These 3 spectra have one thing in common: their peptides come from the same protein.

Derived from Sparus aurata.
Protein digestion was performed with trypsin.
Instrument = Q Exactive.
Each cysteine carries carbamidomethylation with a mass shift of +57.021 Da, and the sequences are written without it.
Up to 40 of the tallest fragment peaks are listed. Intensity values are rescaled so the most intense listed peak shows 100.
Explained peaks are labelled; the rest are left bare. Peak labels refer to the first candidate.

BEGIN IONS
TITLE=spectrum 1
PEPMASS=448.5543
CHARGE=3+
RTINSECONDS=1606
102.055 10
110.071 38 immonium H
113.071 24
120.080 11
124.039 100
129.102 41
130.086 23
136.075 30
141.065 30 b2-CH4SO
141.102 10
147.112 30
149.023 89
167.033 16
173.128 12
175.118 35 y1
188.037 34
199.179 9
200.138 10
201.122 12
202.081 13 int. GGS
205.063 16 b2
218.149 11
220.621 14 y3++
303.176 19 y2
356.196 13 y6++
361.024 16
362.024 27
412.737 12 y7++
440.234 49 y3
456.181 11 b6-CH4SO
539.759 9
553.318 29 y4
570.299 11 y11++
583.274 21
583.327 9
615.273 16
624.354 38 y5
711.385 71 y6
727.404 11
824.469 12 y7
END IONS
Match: GM(ox)GGSNLSAIHQR
Conf.: very high

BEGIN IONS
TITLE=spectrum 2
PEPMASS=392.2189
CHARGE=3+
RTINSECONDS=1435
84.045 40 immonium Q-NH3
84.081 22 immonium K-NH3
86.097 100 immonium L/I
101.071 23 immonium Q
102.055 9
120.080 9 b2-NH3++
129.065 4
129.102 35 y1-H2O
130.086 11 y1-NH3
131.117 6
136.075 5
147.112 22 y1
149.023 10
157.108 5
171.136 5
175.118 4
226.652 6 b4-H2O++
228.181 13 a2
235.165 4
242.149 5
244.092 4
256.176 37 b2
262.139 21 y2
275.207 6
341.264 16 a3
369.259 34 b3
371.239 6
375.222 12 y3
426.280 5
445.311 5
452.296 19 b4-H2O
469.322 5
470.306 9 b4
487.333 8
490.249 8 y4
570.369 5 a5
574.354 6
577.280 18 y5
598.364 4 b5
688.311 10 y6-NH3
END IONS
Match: RVITQSDLDK
Conf.: very high

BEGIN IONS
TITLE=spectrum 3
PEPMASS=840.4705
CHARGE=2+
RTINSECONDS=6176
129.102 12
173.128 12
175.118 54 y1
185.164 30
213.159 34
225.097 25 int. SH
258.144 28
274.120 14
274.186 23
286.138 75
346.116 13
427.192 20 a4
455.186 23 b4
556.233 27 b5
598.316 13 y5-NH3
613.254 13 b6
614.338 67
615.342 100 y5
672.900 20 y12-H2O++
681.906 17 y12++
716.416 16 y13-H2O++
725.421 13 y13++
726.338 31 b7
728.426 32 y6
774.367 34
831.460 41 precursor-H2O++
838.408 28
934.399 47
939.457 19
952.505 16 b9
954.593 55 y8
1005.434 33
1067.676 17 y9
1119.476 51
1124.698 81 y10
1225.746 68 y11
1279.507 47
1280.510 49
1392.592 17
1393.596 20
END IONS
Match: TESHTGLILLPITER
Conf.: very high
Looks chimeric with: DGILCNACCPGWVR/2 at m/z 839.37, with y2 274.19, b3 286.14, y5 614.34, y6 774.37, y7 934.40, y8 1005.43, y9 1119.48, y10 1279.51, y11 1392.59

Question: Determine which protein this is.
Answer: Desmoplakin b (LOC115591463, A0A671W225).